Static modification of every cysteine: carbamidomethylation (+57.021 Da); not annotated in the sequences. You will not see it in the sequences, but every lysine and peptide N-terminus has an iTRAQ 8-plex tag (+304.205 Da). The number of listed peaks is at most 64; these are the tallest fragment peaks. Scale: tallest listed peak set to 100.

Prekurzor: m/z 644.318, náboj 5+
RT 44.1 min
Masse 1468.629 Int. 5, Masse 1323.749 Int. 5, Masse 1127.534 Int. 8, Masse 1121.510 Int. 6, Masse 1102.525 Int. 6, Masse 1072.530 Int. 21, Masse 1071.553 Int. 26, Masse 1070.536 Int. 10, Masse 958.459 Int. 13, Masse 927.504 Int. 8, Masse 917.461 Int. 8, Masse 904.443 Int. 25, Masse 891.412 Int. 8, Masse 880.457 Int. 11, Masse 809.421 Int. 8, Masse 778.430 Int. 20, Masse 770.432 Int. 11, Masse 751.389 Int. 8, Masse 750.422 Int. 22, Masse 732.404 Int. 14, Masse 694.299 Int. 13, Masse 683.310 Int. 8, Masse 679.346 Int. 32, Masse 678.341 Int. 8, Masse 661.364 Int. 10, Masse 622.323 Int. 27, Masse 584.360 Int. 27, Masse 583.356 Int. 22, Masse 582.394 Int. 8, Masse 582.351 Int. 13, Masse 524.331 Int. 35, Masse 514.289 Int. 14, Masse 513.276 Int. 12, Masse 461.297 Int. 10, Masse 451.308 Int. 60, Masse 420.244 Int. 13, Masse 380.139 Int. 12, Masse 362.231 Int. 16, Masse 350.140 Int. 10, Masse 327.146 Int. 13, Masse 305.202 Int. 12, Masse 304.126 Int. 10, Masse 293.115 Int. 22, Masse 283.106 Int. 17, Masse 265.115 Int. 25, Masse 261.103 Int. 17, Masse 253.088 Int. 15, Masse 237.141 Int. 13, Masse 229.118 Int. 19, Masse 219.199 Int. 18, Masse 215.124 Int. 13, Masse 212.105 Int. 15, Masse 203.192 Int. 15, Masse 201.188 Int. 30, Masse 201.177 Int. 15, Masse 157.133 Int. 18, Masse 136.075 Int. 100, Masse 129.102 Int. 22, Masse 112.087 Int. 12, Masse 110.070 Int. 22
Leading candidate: TTDGVYEGVAIGGDRYPGSTFMDHVLR
Conf.: very likely
Mods: only the fixed ones | Elemental formula: C134[13C]7H217N38[15N]O45S | Theoretical neutral mass: 3216.5817 Da | Share of listed intensity explained: 29% | Bonds covered: 8 of 26 | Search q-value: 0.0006 | Protein match: ATP-citrate synthase (Acly, P16638) | Species: Rattus norvegicus | Precursor neutral mass: 3216.554 Da | Stretches of unproven order: T1-D3, Y6-E7, V9-I11, G12-T20, F21-D23, H24-R27
Interpreted peaks: 110.070: imm(H), 112.087: imm(R-NH3), 136.075: imm(Y), 524.331: y4, 622.323: b3, 679.346: b4, 778.430: b5, 904.443: y16++, 917.461: y7, 1070.536: b7, 1127.534: b8

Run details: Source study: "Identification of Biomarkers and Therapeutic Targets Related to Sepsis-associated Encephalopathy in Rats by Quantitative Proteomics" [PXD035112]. Sample species: Rattus norvegicus. Whole brains (3 pooled per tube) lysed in SDS buffer, reduced, alkylated, trypsin digested, iTRAQ 8-plex labelled, high-pH reversed-phase fractionated into 12 fractions, nano-LC C18 with data-dependent acquisition on a TripleTOF 5600. Sample conditions: strain: Sprague-Dawley; material: whole brain tissue; time: 24 h after surgery; mixed groups: cecal ligation and puncture sepsis and sham surgery. The protein sample was treated with trypsin for digestion. MS instrument: TripleTOF 5600.